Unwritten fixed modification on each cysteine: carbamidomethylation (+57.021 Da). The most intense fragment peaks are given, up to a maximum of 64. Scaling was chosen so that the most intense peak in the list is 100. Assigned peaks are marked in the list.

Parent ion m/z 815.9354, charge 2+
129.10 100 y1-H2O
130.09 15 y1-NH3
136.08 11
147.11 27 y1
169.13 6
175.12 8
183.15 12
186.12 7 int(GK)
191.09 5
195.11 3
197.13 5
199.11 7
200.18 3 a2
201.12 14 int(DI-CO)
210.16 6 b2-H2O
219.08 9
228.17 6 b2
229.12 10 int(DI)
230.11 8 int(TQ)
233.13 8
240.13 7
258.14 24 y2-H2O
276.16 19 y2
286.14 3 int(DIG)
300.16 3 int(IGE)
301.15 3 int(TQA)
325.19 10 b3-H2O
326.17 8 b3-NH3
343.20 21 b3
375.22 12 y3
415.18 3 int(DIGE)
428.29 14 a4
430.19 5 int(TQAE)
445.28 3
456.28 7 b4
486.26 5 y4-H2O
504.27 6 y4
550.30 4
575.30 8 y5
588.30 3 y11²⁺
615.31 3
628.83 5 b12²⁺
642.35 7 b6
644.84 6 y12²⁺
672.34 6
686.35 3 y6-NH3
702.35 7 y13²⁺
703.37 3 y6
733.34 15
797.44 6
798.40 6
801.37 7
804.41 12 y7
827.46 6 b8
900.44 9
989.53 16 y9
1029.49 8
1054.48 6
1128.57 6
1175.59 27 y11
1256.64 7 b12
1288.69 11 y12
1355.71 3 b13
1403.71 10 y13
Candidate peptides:
1) KVDIGEGKTQAEVEK (prob. 0.99)
PTMs: none
Formula: C69H119N19O26
Monoisotopic mass: 1629.8574 Da
Precursor error: -0.7 ppm
Cleavages seen: 11 of 14
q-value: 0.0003
Organism: Treponema denticola
Observed mass: 1629.856 Da
Order not shown by the fragments: K1-V2, G5-E6, G7-K8

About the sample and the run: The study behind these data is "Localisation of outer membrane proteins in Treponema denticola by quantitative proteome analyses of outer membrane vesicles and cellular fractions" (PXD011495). Species sampled: Treponema denticola ATCC 35405. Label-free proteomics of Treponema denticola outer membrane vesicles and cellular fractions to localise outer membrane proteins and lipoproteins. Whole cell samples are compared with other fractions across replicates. The sample: strain: ATCC 35405. Protease: trypsin. Run on Q Exactive, fragmented with HCD.